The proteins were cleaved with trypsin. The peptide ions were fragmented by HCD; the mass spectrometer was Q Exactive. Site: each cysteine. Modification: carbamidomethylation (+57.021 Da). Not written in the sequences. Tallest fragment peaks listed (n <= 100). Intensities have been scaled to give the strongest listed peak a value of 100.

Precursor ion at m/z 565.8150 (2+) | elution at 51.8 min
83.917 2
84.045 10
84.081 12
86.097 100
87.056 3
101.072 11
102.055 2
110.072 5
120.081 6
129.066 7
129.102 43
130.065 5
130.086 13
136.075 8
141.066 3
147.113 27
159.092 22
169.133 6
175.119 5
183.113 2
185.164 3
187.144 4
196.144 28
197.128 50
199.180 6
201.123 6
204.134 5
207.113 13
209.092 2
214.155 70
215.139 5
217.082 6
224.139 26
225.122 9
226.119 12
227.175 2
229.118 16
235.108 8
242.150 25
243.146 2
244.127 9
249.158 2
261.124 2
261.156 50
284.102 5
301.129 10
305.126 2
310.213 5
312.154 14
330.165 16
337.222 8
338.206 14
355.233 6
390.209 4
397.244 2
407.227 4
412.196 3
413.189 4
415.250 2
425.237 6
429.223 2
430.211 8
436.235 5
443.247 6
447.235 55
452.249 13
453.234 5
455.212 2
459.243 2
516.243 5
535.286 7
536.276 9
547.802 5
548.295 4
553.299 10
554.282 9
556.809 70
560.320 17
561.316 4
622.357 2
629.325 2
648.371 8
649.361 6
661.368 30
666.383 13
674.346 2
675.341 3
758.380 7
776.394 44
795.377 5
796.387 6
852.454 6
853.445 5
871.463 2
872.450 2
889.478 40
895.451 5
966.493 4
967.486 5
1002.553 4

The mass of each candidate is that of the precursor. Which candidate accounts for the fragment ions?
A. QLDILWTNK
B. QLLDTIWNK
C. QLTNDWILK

The answer is B. b and y ions that find a matching peak: 6 for A, 10 for B and 4 for C.

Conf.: 0.99
Peak identities:
147.113 y1
261.156 y2
447.235 y3
560.320 y4
661.368 y5
776.394 y6
889.478 y7
1002.553 y8
242.150 b2
355.233 b3
129.102 y1-H2O
130.086 y1-NH3
243.146 y2-H2O
244.127 y2-NH3
429.223 y3-H2O
430.211 y3-NH3
758.380 y6-H2O
871.463 y7-H2O
872.450 y7-NH3
436.235 y7-H2O²⁺
224.139 b2-H2O
225.122 b2-NH3
337.222 b3-H2O
338.206 b3-NH3
452.249 b4-H2O
453.234 b4-NH3
553.299 b5-H2O
554.282 b5-NH3
666.383 b6-H2O
852.454 b7-H2O
853.445 b7-NH3
967.486 b8-NH3
101.072 a1
214.155 a2
556.809 prec-H2O²⁺
187.144 internal TI-CO
197.128 internal TI-H2O
199.180 internal LL-CO
201.123 internal LD-CO
215.139 internal TI
217.082 internal DT
227.175 internal LL
229.118 internal LD
301.129 internal WN
312.154 internal LDT-H2O
330.165 internal LDT
443.247 internal LLDT
516.243 internal DTIW
84.045 imm. Q-NH3
84.081 imm. K-NH3
86.097 imm. L/I
87.056 imm. N
159.092 imm. W